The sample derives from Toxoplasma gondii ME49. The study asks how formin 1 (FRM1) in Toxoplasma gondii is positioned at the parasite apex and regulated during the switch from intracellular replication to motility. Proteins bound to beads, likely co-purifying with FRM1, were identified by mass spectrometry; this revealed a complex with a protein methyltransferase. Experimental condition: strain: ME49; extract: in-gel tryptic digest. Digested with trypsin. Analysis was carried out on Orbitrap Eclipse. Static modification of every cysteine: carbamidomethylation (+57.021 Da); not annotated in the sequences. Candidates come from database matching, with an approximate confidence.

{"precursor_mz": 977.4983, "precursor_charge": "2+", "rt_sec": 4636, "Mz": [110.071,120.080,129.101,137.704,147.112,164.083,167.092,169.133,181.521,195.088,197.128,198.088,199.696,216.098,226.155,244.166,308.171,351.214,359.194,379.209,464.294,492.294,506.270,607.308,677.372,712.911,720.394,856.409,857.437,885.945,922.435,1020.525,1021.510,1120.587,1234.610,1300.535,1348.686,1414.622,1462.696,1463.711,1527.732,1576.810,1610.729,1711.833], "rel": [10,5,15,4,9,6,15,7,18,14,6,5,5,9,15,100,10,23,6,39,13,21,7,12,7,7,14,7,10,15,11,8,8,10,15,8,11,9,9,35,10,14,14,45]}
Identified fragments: 110.071 [H immonium] | 120.080 [F immonium] | 129.101 [y1-H2O] | 147.112 [y1] | 167.092 [internal-GH-CO] | 195.088 [internal-GH] | 226.155 [y2-H2O] | 244.166 [y2] | 308.171 [internal-IGH] | 351.214 [a4] | 359.194 [y3] | 379.209 [b4] | 492.294 [b5] | 506.270 [y4] | 607.308 [y5] | 677.372 [b7] | 720.394 [y6] | 1020.525 [b10] | 1234.610 [b12] | 1462.696 [y13]
Candidates, best first:
#1 AIGHIGQEDVVDITFDPK 99%
Theoretical neutral mass: 1952.9844 Da
Error: -1.2 ppm
Share of listed intensity explained: 55%
Bond coverage: 10 of 17
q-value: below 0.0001
From protein: Uncharacterized protein (TGME49_232130, A0A125YLA3)
Location: 275-292
Species: Toxoplasma gondii
Measured neutral mass: 1952.982 Da
Order taken from the database: A1-H4, G6-Q7, E8-V10, V11-D12